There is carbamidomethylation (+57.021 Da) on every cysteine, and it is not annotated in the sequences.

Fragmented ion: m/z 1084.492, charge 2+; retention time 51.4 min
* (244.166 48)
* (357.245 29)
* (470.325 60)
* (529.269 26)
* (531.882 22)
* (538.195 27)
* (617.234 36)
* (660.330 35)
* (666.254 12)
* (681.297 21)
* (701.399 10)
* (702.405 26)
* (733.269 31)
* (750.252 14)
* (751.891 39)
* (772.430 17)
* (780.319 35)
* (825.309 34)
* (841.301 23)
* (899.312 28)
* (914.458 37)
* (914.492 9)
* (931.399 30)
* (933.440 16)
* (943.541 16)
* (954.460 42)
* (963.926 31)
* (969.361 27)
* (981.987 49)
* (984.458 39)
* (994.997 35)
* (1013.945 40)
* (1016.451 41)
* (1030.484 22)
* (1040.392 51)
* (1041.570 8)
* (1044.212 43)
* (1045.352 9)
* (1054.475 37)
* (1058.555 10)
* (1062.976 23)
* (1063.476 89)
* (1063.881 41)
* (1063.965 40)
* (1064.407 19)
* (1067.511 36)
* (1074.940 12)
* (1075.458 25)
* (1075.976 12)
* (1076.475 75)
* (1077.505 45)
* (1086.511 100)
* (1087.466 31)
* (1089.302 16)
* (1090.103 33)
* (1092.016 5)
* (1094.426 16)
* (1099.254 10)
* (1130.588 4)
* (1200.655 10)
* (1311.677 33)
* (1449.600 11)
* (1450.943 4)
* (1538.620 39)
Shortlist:
1. AAFTECCQAADK(carb)AACLLPK 90%
Cleavages seen: 9 of 18
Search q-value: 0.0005
Measured neutral mass: 2166.969 Da
Residues whose order the peaks leave open: A1-Q8, P18-K19
What each peak is:
| m/z | ion |
|---|---|
| 244.166 | y2 |
| 357.245 | y3 |
| 470.325 | y4 |
| 701.399 | y6 |
| 772.430 | y7 |
| 943.541 | y8 |
| 1058.555 | y9 |
| 1200.655 | y11 |
| 1538.620 | b14 |
| 1311.677 | y12-NH3 |
| 931.399 | y16-NH3^2 |
| 1449.600 | b13-H2O |
| 841.301 | b15-NH3^2 |
| 1075.976 | prec-NH3^2 |

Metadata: Experimental condition: organism: Macaca fascicularis; material: sperm. Protein digestion was performed with trypsin. Acquisition instrument: timsTOF Pro.